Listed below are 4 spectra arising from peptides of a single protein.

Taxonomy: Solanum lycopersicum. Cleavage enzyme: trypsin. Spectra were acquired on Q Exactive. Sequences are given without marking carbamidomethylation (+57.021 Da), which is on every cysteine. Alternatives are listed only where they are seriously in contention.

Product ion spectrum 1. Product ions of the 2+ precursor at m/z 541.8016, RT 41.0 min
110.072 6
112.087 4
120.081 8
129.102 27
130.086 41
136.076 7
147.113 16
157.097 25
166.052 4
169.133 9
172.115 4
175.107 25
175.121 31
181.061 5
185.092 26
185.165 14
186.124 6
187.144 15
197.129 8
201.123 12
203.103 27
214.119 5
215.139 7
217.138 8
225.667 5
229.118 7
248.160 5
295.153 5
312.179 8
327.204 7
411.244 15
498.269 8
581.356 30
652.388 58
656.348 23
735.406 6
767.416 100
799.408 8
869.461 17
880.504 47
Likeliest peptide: TTIDAGLVHR (prob. 0.99)
Fragment ions: 767.42: y7, 652.39: y6, 880.50: y8, 175.12: y1, 581.36: y5, 203.10: b2, 185.09: b2-H2O, 175.11: a2, 411.24: y3, 187.14: internal-TI-CO, 201.12: internal-ID-CO, 197.13: internal-TI-H2O, 312.18: y2, 229.12: internal-ID, 215.14: internal-TI, 110.07: H immonium, 295.15: y2-NH3, 112.09: R-NH3 immonium

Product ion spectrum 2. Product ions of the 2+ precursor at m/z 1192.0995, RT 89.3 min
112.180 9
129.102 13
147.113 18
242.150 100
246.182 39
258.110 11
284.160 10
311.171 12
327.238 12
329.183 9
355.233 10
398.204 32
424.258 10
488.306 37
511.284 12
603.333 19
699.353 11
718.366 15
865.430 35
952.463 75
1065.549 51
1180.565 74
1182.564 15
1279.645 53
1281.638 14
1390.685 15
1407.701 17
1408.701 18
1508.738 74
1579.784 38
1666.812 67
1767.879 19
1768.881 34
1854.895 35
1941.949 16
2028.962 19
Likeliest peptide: AGLLSSSTSATQVDLSFDDLEVK (prob. 0.99)
Fragment ions: 242.15: b3, 952.46: y8, 1508.74: y13, 1180.57: y10, 1666.81: y15, 1279.65: y11, 1065.55: y9, 246.18: y2, 1579.78: y14, 488.31: y4, 865.43: y7, 1854.90: y17, 1768.88: y16 iso1, 2028.96: y19, 603.33: y5, 1767.88: y16, 147.11: y1, 1408.70: y12 iso1, 1407.70: y12, 1941.95: y18, 1390.69: y12-NH3, 718.37: y6, 129.10: y1-H2O, 327.24: a4, 311.17: internal-TQV-H2O, 511.28: b6-H2O, 355.23: b4, 424.26: b5-H2O, 329.18: internal-TQV

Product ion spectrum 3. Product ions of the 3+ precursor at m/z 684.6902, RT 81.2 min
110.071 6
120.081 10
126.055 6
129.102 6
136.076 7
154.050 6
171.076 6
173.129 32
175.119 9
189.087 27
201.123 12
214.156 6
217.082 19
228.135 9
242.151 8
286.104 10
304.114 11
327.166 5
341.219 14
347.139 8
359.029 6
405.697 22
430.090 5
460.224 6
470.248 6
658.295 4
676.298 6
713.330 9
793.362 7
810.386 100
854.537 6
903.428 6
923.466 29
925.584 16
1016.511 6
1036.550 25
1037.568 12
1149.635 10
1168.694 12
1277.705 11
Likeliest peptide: SESMQLVQIIIPNESAHR (prob. 0.99)
Fragment ions: 810.39: y7, 923.47: y8, 189.09: a2, 1036.55: y9, 405.70: y7^2, 217.08: b2, 341.22: internal-QLV, 304.11: b3, 1277.71: y11, 1149.64: y10, 286.10: b3-H2O, 175.12: y1, 228.14: internal-VQ, 713.33: y6, 242.15: internal-QL, 347.14: internal-SMQ, 793.36: y7-NH3, 1016.51: b9, 110.07: H immonium, 470.25: y4, 903.43: b8, 676.30: b6, 460.22: internal-SMQL, 214.16: internal-QL-CO, 658.30: b6-H2O

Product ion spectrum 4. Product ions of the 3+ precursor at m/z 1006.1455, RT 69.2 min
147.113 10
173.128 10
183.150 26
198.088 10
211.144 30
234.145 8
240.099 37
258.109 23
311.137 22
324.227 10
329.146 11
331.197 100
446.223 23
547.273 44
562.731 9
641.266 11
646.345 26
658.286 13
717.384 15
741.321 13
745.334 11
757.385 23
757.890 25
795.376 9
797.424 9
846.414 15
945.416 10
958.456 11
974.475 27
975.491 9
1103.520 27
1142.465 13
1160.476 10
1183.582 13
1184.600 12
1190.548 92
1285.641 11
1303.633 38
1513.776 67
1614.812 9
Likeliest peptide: EQASNQTGEQSLETPLLSEQEAVTDPSK (prob. 0.99)
Fragment ions: 331.20: y3, 1190.55: y11, 1513.78: y14, 547.27: y5, 1303.63: y12, 240.10: b2-H2O, 211.14: internal-PL, 974.48: y9, 1103.52: y10, 183.15: internal-PL-CO, 646.35: y6, 757.89: y14^2 iso1, 446.22: y4, 258.11: b2, 757.39: y14^2, 311.14: b3-H2O, 717.38: y7, 846.41: y8, 741.32: b7-H2O, 658.29: b6, 1142.47: b11-H2O, 1285.64: y12-H2O, 329.15: b3, 1160.48: b11, 147.11: y1, 324.23: internal-PLL, 1614.81: y15, 234.15: y2

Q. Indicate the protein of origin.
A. V-type proton ATPase subunit a (LOC101265176, A0A3Q7FE06).

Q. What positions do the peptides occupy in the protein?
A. SESMQLVQIIIPNESAHR (18-35), AGLLSSSTSATQVDLSFDDLEVK (86-108), EQASNQTGEQSLETPLLSEQEAVTDPSK (160-187), TTIDAGLVHR (293-302).

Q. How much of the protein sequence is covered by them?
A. Of 820 residues, they cover 79 (10%).